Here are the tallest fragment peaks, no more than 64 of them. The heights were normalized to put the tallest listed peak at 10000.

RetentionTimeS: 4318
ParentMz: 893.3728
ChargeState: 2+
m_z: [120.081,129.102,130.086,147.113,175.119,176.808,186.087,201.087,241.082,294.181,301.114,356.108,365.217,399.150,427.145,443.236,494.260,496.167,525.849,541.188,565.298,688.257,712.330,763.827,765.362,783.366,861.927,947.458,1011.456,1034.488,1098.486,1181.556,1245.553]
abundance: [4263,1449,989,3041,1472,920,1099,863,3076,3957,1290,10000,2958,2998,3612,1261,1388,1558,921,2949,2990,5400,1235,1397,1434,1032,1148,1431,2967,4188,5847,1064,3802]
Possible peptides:
1. (pyro)-QEDANFSNNAM(ox)AEAFK | 0.99
PTMs: cyclisation to pyroglutamate on the N-terminus and oxidation on M11
Error: -0.1 ppm
Backbone bonds with an ion: 13 of 15
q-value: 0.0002
Order not shown by the fragments: Q1-E2
Explained peaks: immonium F at 120.08, y1-H2O at 129.10, y1-NH3 at 130.09, y1 at 147.11, int AN at 186.09, int AE at 201.09, b2 at 241.08, y2 at 294.18, int DAN at 301.11, b3 at 356.11, y3 at 365.22, a4 at 399.15, b4 at 427.15, y4 at 494.26, b5 at 541.19, y5 at 565.30, b6 at 688.26, y6 at 712.33, y7-H2O at 765.36, y7 at 783.37, y9-CH4SO at 947.46, y9 at 1011.46, y10-CH4SO at 1034.49, y10 at 1098.49, y11-CH4SO at 1181.56, y11 at 1245.55

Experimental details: Digestion was done with trypsin. The instrument in this experiment was Q Exactive HF.